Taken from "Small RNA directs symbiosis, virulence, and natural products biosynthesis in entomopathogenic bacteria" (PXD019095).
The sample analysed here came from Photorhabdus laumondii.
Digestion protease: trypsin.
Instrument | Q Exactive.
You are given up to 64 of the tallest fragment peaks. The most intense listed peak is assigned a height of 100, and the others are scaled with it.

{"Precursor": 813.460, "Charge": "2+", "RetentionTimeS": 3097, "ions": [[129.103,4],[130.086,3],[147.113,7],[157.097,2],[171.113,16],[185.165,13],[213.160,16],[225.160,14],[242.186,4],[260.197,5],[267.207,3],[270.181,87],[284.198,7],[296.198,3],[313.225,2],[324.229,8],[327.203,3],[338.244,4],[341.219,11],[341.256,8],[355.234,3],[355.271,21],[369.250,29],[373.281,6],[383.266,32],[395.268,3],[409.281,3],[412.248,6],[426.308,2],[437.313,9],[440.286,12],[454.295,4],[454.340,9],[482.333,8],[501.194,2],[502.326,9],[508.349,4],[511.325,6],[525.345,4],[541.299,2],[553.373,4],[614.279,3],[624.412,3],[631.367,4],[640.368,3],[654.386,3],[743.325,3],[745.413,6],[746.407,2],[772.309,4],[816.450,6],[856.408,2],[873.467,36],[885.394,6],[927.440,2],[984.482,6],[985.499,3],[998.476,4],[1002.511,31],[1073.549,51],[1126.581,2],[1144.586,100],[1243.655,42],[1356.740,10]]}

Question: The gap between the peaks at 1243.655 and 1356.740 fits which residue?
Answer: Peak-to-peak difference 113.085; matches leucine or isoleucine (L/I), residue mass 113.084.

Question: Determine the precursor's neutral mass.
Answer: 1624.905 Da, the result of (m/z minus 1.00728) times 2.

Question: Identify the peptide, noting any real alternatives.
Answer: IGVLVAAEGANEELIK, 99%

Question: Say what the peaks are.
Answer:
  147.113 y1 +K
  260.197 y2 +I
  373.281 y3 +L
  502.326 y4 +E
  631.367 y5 +E
  745.413 y6 +N
  816.450 y7 +A
  873.467 y8 +G
  1002.511 y9 +E
  1073.549 y10 +A
  1144.586 y11 +A
  1243.655 y12 +V
  1356.740 y13 +L
  171.113 b2 +IG
  270.181 b3 +V
  383.266 b4 +L
  482.333 b5 +V
  553.373 b6 +A
  624.412 b7 +A
  129.103 y1-18
  130.086 y1-17
  355.271 y3-18
  1126.581 y11-18
  242.186 a3
  454.340 a5
  157.097 int GV
  185.165 int VL-28
  213.160 int VL
  284.198 int LVA
  355.234 int LVAA
  369.250 int GVLV
  746.407 y6 13C

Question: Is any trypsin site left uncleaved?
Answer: No site was missed.

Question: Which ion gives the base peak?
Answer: Assignment for m/z 1144.586: y11, i.e. the last 11 residues (AAEGANEELIK), charge 1+.

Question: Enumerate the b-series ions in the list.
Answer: b2, b3, b4, b5, b6 and b7.